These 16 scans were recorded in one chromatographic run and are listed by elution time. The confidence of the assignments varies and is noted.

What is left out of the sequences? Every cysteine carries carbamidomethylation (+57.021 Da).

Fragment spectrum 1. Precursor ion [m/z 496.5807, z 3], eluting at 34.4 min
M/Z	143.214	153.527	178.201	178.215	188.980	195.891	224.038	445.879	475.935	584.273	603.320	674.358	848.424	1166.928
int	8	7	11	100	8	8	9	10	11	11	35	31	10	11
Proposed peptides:
- EKNPDMVAGEK(gg)R - 0.90
Modifications: a diglycine remnant of ubiquitin on K11
Elemental formula: C60H102N20O22S
Theoretical neutral mass: 1486.7198 Da
Identified fragments:
* 584.273 = b5
* 603.320 = y4
* 674.358 = y5

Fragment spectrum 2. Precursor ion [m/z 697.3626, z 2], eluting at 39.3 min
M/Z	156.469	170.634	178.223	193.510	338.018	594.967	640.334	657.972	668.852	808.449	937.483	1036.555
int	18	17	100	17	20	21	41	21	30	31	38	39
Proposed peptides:
- K(gg)DVETTSSVSVK - 0.90
Modifications: a diglycine remnant of ubiquitin on K1
Elemental formula: C57H100N16O24
Theoretical neutral mass: 1392.7096 Da
Identified fragments:
* 808.449 = y8
* 937.483 = y9
* 1036.555 = y10

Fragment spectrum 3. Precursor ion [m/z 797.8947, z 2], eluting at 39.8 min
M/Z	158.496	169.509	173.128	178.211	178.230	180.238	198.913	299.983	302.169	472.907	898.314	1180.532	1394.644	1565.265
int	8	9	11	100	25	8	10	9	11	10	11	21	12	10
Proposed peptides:
- TVTITK(gg)EDESTEK - 0.80
- TVTITKEDESTEK(gg) - 0.05
Same sequence; the site is what is uncertain.
Identified fragments, assuming the first:
* 173.128 = a2
* 302.169 = b3
* 1180.532 = y9
* 1394.644 = y11

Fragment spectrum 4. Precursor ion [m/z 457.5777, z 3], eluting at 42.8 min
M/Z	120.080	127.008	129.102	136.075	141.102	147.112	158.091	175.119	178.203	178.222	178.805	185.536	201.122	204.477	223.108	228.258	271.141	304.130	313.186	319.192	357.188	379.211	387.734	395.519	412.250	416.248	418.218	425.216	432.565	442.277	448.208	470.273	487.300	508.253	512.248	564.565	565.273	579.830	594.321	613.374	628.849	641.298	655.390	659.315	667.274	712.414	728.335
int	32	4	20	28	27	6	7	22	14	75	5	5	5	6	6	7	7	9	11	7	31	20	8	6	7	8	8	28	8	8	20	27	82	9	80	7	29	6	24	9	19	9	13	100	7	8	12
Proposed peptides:
- RAEIK(gg)FSSYR - 0.99
Modifications: a diglycine remnant of ubiquitin on K5
Elemental formula: C60H95N19O18
Theoretical neutral mass: 1369.7102 Da
Identified fragments:
* 120.080 = immonium F
* 136.075 = immonium Y
* 158.091 = y1-NH3
* 175.119 = y1
* 357.188 = b3
* 425.216 = y3
* 442.277 = a4
* 470.273 = b4
* 512.248 = y4
* 641.298 = y5-H2O
* 659.315 = y5
* 712.414 = b5

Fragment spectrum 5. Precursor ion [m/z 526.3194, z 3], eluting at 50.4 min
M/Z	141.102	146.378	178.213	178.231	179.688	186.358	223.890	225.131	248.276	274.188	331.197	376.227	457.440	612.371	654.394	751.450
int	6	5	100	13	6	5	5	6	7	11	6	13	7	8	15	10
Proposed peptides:
- GKLEAIITPPPAK(gg)K - 0.50
- GKLEAIITPPPAKK(gg) - 0.10
Same sequence; the site is what is uncertain.
Identified fragments, assuming the first:
* 141.102 = b3-H2O++
* 376.227 = y6++
* 612.371 = b6
* 654.394 = y5
* 751.450 = y6

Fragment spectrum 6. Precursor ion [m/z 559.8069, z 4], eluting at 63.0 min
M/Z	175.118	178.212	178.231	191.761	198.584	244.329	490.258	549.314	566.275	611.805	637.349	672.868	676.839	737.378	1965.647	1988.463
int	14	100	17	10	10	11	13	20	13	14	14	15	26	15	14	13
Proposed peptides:
- HLAGLGLTEAIDKNK(gg)ADLSR - 0.55
- HLAGLGLTEAIDK(gg)NKADLSR - 0.35
Same sequence; the site is what is uncertain.
Identified fragments, assuming the first:
* 175.118 = y1
* 490.258 = y4
* 549.314 = b6
* 637.349 = y10++
* 672.868 = y11++
* 737.378 = y12++

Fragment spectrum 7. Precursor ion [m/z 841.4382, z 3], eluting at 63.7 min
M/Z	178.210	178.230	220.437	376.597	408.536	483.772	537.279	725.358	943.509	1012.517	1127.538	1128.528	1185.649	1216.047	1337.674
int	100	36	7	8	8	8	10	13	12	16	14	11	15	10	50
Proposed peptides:
- LEPHK(gg)PQQIPIDSTVSFGASTR - 0.60
Identified fragments:
* 725.358 = y7
* 1012.517 = y10
* 1127.538 = y11
* 1185.649 = b9
* 1337.674 = y13

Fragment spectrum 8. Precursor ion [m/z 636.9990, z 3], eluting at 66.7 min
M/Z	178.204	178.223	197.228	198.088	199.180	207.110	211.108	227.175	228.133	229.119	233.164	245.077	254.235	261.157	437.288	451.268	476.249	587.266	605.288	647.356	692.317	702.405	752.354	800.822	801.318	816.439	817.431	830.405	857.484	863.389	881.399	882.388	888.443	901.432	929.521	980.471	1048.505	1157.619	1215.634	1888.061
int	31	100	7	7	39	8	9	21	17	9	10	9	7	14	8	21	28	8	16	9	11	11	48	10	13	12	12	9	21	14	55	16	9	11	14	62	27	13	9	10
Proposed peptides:
- VQK(gg)AQFLVEFESQNK - 0.99
Modifications: a diglycine remnant of ubiquitin on K3
Elemental formula: C85H133N23O27
Theoretical neutral mass: 1907.9741 Da
Identified fragments:
* 211.108 = b2-NH3
* 228.133 = b2
* 261.157 = y2
* 476.249 = y4
* 605.288 = y5
* 752.354 = y6
* 816.439 = b6
* 863.389 = y7-H2O
* 881.399 = y7
* 929.521 = b7
* 980.471 = y8
* 1157.619 = b9

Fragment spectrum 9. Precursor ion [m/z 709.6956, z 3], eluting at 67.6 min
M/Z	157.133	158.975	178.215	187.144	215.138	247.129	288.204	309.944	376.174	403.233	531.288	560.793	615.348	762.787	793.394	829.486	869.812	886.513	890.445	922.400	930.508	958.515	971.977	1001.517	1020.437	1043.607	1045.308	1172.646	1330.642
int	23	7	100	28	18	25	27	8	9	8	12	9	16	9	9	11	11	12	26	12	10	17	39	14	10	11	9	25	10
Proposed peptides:
- AIYSSFKDDVDLK(gg)QDLR - 0.90
Modifications: a diglycine remnant of ubiquitin on K13
Elemental formula: C93H147N25O32
Theoretical neutral mass: 2126.0644 Da
Identified fragments:
* 157.133 = a2
* 288.204 = y2
* 403.233 = y3
* 531.288 = y4
* 886.513 = y6
* 890.445 = y14++
* 971.977 = y15++
* 1330.642 = y10

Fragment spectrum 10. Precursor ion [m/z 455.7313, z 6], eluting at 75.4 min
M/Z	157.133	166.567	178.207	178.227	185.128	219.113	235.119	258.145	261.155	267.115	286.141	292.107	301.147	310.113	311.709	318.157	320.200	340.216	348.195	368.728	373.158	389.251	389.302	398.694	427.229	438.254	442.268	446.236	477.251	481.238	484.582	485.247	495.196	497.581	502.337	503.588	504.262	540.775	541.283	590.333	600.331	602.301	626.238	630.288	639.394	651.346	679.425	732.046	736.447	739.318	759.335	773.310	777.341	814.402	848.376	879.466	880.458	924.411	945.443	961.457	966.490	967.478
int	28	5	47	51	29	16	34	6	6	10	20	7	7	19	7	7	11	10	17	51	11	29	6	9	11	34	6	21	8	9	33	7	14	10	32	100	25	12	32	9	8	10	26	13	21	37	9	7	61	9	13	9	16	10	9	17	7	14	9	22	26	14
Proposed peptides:
- LAYMPHTFFIGDHANMFPHLK(gg)K - 0.80
- LAYMPHTFFIGDHANMFPHLKK(gg) - 0.15
Same sequence; the site is what is uncertain.
Identified fragments, assuming the first:
* 157.133 = a2
* 185.128 = b2
* 235.119 = int(PH)
* 286.141 = int(IGD)
* 310.113 = int(GDH)
* 320.200 = y4++
* 348.195 = b3
* 368.728 = y5++
* 389.251 = y2
* 398.694 = b7-H2O++
* 442.268 = y6++
* 446.236 = y10+++
* 481.238 = b8++
* 484.582 = y11+++
* 502.337 = y3
* 503.588 = y12+++
* 541.283 = y13+++
* 600.331 = y9++
* 602.301 = b10-H2O++
* 639.394 = y4
* 736.447 = y5
* 814.402 = b7
* 961.457 = b8

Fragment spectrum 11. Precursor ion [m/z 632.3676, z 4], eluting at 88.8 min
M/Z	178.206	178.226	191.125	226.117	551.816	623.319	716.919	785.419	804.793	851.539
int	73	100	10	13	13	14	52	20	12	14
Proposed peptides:
- LIQMLGEPLVPQLQDK(gg)VHLLK - 0.55
- LIQMLGEPLVPQLQDKVHLLK(gg) - 0.05
Same sequence; the site is what is uncertain.
Identified fragments, assuming the first:
* 716.919 = y11++
* 785.419 = b7
* 851.539 = y6

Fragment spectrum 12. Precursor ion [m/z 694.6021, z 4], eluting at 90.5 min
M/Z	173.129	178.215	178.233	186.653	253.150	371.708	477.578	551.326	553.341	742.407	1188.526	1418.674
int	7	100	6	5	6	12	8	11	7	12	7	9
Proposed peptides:
- K(gg)NLSKGYNQRPEGSKEESHM(ox)VVK - 0.20
- KNLSKGYNQRPEGSK(gg)EESHM(ox)VVK - 0.20
- KNLSK(gg)GYNQRPEGSKEESHM(ox)VVK - 0.15
Same sequence; the site is what is uncertain.
Identified fragments, assuming the first:
* 173.129 = y3++
* 371.708 = b6++
* 742.407 = b6

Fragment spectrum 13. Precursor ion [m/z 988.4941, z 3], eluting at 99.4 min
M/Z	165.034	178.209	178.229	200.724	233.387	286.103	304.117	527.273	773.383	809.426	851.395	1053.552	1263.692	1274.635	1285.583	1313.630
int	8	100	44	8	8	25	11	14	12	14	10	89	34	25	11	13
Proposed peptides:
- DSTLGGK(gg)AFHITNDEPIPFWTFLSR - 0.60
Identified fragments:
* 286.103 = b3-H2O
* 304.117 = b3
* 527.273 = y8++
* 773.383 = b7
* 809.426 = y6
* 1053.552 = y8
* 1263.692 = y10

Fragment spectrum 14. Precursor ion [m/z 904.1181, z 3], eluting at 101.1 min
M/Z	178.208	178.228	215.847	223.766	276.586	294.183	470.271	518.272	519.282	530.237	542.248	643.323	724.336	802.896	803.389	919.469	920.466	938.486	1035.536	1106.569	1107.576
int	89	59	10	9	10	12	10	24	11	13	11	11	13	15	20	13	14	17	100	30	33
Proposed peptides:
- (ac)-MNK(gg)LYIGNLSENAAPSDLESIFK - 0.90
Modifications: acetylation on the N-terminus and a diglycine remnant of ubiquitin on K3
Elemental formula: C119H188N30O40S
Theoretical neutral mass: 2709.3320 Da
Identified fragments:
* 294.183 = y2
* 470.271 = int(NK(gg)L)
* 518.272 = y9++
* 530.237 = b3
* 542.248 = int(PSDLE)
* 643.323 = b4
* 802.896 = b13++
* 919.469 = b6
* 920.466 = y8-H2O
* 938.486 = y8
* 1035.536 = y9
* 1106.569 = y10
* 1107.576 = y10 isotope

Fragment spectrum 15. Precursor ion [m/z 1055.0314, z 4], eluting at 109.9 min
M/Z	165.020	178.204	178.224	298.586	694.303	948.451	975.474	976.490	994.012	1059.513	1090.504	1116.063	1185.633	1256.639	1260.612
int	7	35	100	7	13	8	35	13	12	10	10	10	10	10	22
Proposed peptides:
- DKLLCSQLQVADFLQNILAQEDTAK(gg)GLDPLASEDTSR - 0.55
- DK(gg)LLCSQLQVADFLQNILAQEDTAKGLDPLASEDTSR - 0.05
Same sequence; the site is what is uncertain.
Identified fragments, assuming the first:
* 694.303 = y6
* 975.474 = y9
* 994.012 = b17++
* 1059.513 = y19++
* 1090.504 = y10
* 1185.633 = b10
* 1260.612 = y12

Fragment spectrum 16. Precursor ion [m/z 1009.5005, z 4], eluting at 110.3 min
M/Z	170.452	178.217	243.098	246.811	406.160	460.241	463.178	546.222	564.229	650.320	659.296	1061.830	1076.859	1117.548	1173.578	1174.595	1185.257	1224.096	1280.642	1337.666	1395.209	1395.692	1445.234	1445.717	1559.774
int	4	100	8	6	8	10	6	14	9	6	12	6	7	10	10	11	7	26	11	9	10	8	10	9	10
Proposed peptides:
- (ac)-AEYGTLLQDLTNNITLEDLEQLKSACK(gg)EDIPSEK - 0.50
- (ac)-AEYGTLLQDLTNNITLEDLEQLK(gg)SACKEDIPSEK - 0.40
Same sequence; the site is what is uncertain.
Identified fragments, assuming the first:
* 243.098 = b2
* 406.160 = b3
* 460.241 = y4
* 463.178 = b4
* 546.222 = b5-H2O
* 564.229 = b5
* 659.296 = b6-H2O
* 1173.578 = y19++
* 1224.096 = y20++
* 1280.642 = y21++
* 1337.666 = y22++

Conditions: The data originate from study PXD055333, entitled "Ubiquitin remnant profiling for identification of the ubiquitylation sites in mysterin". Sample organism: Homo sapiens. HEK293T lysates trypsin-digested; K-ε-GG ubiquitin remnant peptides enriched (PTMScan kit); EASY-nLC 1200 C18 120-min gradient; Orbitrap Fusion Lumos DDA, HCD 30%. Recorded for this sample: strain: HEK293T; material: cells; genotype: mysterin wild type overexpression; extract: K-ε-GG ubiquitin remnant peptide enrichment. Protease: trypsin. Instrument = Orbitrap Fusion Lumos; fragmentation = HCD.